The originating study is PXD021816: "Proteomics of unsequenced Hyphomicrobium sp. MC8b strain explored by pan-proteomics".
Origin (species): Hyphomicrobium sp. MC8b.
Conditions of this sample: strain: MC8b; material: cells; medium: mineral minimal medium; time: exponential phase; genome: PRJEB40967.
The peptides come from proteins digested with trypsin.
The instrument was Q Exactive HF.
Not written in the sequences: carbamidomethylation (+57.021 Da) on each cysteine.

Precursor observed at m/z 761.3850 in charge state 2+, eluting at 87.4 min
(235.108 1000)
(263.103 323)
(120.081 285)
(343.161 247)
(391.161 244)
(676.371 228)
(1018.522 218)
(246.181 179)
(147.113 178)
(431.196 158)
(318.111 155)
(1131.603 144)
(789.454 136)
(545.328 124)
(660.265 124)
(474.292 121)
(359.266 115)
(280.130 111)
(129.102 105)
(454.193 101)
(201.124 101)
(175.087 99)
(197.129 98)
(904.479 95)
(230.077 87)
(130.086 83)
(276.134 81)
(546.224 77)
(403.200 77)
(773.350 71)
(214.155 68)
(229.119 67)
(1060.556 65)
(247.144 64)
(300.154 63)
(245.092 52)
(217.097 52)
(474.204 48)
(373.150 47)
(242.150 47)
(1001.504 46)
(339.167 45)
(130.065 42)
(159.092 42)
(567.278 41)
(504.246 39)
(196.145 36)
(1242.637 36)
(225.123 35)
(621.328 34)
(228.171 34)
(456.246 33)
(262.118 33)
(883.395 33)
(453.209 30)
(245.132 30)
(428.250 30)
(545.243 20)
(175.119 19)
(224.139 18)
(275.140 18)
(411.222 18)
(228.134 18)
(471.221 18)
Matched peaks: 120.081 is F immonium | 129.102 is y1-H2O | 130.086 is y1-NH3 | 147.113 is y1 | 201.124 is int DI-CO | 214.155 is int QL-CO | 228.134 is int LN | 228.171 is y2-H2O | 229.119 is int DI | 230.077 is int ND | 235.108 is a2 | 242.150 is int QL | 245.092 is b2-H2O | 245.132 is int IM | 246.181 is y2 | 263.103 is b2 | 276.134 is int FQ | 300.154 is int ADI | 318.111 is int MAD | 343.161 is int LND | 359.266 is y3 | 373.150 is b3-H2O | 391.161 is b3 | 431.196 is int DIMA | 456.246 is int LNDI | 471.221 is int QLND | 474.204 is int NDIM | 474.292 is y4 | 504.246 is b4 | 545.328 is y5 | 621.328 is y11-H2O++ | 676.371 is y6 | 789.454 is y7 | 904.479 is y8 | 1001.504 is y9-NH3 | 1018.522 is y9 | 1131.603 is y10 | 1242.637 is y11-NH3
What it could be:
1. DFQLNDIMADIVK, probability 0.99
Mods: none | Formula: C67H108N16O22S | Calculated mass: 1520.7545 Da | Backbone bonds with an ion: 11 of 12 | From protein: (R)-ethylmalonyl-CoA mutase (SAMN04488557_0097, A0A1I7MTN2) | Residues: 648-660 | Observed mass: 1520.755 Da